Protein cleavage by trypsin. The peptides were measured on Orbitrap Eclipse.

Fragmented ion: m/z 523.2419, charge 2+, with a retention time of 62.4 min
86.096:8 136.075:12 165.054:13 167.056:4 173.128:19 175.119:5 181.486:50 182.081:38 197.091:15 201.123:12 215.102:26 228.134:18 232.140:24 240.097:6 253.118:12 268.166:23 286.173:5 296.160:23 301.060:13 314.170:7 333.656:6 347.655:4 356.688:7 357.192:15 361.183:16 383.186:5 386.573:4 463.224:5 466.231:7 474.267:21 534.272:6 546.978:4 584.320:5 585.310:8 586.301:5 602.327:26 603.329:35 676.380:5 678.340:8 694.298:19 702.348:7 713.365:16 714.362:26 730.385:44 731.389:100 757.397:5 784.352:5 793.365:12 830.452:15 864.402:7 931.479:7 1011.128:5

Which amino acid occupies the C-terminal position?
Y, tyrosine.

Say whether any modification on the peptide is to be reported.
Yes. Reportable: carbamidomethylation on C6.

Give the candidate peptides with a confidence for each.
DPHLAC[Carbamidomethyl]VAY, probability 98%

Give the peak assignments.
86.096: imm(L/I)
136.075: imm(Y)
182.081: y1
253.118: y2
347.655: b6++
463.224: b4
534.272: b5
694.298: b6
793.365: b7
864.402: b8

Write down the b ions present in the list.
b4, b5, b6, b7 and b8.